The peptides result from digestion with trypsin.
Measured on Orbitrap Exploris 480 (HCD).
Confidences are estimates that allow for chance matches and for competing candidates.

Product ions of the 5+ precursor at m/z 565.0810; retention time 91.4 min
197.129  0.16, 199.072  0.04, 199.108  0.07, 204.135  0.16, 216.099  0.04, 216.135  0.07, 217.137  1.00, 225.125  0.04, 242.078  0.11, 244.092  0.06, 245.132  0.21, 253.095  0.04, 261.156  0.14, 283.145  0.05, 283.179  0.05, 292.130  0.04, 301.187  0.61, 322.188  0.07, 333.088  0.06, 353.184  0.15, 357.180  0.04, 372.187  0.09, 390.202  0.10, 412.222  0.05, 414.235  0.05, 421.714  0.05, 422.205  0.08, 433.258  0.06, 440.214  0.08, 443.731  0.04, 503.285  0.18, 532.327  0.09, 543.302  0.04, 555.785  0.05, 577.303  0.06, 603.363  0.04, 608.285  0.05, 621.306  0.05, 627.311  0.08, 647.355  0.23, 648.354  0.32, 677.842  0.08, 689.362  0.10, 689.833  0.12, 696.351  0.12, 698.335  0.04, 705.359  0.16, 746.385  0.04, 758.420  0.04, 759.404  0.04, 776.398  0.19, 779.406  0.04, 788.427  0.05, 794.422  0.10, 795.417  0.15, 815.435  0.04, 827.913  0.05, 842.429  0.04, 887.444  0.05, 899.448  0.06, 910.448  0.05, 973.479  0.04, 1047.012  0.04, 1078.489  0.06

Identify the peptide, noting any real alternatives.
MIAPTSKFYQYIHDQVGHGAFEPGK
Estimated confidence: 0.99

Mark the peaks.
217.137 a2 | 301.187 y3 | 245.132 b2 | 705.359 y7 | 204.135 y2 | 353.184 y7 2+ | 689.833 y13 2+ | 199.108 internal-PT | 216.135 internal-SK | 899.448 y9 | 244.092 internal-DQ | 577.303 y5 | 827.913 y15 2+ | 621.306 y12 2+ | 414.235 internal-PTSK | 412.222 y4-H2O | 283.179 y3-H2O | 421.714 y8 2+ | 746.385 y14 2+ | 357.180 internal-APTS | 842.429 y8 | 1047.012 y18 2+ | 973.479 y17 2+ | 253.095 internal-HD | 292.130 internal-YQ | 698.335 y18 3+ | 216.099 internal-DQ-CO

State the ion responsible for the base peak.
The ion a2 accounts for m/z 217.137: the first 2 residues (MI), charge 1+, minus CO.

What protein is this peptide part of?
Egg-specific protein (693022, Q17219), residues 370 to 394.